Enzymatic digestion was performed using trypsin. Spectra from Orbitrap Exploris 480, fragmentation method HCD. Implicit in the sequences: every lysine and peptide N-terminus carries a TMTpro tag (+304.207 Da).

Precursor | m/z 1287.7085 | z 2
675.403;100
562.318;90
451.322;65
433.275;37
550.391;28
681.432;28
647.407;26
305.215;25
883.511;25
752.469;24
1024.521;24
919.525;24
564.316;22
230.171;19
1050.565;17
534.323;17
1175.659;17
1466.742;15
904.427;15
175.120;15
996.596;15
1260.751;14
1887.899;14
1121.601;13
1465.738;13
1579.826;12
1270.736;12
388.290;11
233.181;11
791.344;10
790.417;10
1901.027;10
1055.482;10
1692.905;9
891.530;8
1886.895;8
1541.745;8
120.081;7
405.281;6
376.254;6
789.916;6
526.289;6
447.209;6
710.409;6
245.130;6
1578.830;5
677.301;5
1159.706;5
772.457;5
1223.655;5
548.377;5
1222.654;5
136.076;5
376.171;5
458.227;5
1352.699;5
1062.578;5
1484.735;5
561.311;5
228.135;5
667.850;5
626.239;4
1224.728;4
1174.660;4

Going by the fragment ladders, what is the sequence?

Precursor m/z 1287.7085 at 2+ works out to 2573.402 Da neutral mass.

y series read C-terminus first; origin at water plus a proton (19.018):
y1 451.322: +432.304 = K(+304.21)
y2 550.391: +99.069 = V
y3 681.432: +131.041 = M
y4 752.469: +71.037 = A
y5 883.511: +131.042 = M
y6 996.596: +113.085 = L/I
Delta (MH+ - last y): 1577.81 = residues left unassigned

b series, read from the N-terminus, beginning at a proton (1.007):
b1 433.275: +432.268 = Q with the terminal +304.21
b2 562.318: +129.043 = E
b3 675.403: +113.085 = L/I
b4 772.457: +97.054 = P
b5 919.525: +147.068 = F
b6 1050.565: +131.040 = M
b7 1121.601: +71.036 = A
b8 1222.654: +101.053 = T
b10 1465.738: +243.084 = a gap, perhaps D + Q, or E + N, or G + W
b11 1578.830: +113.092 = L/I

These singly charged ions give only part of the sequence: QELPFMAT[243.084 Da]LLMAMVK. Any L could be I.

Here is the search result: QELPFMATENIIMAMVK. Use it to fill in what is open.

Gap 243.084 -> EN (243.086)
The peptide's calculated mass is 2573.392 Da.

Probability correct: 99%
Marked peaks:
mz,ion
120.081,immonium F
228.135,int NI
245.130,int PF
305.215,cleaved tag
376.171,int PFM
405.281,a1
433.275,b1
447.209,int PFMA
451.322,y1
458.227,int TENI
534.323,a2
550.391,y2
562.318,b2
647.407,a3
675.403,b3
677.301,int PFMATE
681.432,y3
752.469,y4
772.457,b4
883.511,y5
891.530,a5
919.525,b5
996.596,y6
1050.565,b6
1062.578,y16-H2O²⁺
1121.601,b7
1222.654,b8
1223.655,b8 isotope
1465.738,b10
1466.742,b10 isotope
1578.830,b11